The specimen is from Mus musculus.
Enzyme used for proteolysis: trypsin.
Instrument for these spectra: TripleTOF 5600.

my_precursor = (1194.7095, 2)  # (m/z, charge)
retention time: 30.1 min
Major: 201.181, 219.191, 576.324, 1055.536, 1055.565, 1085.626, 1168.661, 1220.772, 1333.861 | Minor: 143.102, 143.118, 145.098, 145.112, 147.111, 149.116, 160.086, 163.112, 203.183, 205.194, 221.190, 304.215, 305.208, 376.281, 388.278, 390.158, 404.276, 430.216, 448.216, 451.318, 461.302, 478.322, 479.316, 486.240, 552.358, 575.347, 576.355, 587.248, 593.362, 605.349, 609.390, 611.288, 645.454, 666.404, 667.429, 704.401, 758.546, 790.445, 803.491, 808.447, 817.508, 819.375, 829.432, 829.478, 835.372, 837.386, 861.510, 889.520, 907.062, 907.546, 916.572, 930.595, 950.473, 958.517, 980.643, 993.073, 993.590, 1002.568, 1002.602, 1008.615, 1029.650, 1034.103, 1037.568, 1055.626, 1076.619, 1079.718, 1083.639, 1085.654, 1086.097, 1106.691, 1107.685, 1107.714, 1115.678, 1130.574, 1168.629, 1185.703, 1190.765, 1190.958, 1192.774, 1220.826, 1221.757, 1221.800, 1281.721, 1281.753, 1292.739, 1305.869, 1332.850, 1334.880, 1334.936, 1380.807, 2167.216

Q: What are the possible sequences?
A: [+304.2054]-VGDK[+304.2054]VLLPEYGGTK[+304.2054]
Reliability: high

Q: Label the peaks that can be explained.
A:
- 451.318: y1
- 552.358: y2
- 609.390: y3
- 666.404: y4
- 829.478: y5
- 958.517: y6
- 1055.565: y7
- 1168.661: y8
- 1281.721: y9
- 1380.807: y10
- 907.062: y11 2+
- 993.073: y13 2+
- 404.276: b1
- 461.302: b2
- 576.324: b3
- 1008.615: b4
- 1107.685: b5
- 1220.772: b6
- 1333.861: b7
- 667.429: b7 2+
- 1037.568: y7-H2O
- 376.281: a1
- 1192.774: a6
- 1305.869: a7
- 1185.703: parent-H2O 2+
- 605.349: int. GDK[+304.2054]
- 645.454: int. K[+304.2054]VL
- 305.208: whole tag

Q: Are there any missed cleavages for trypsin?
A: missed=1; after K4.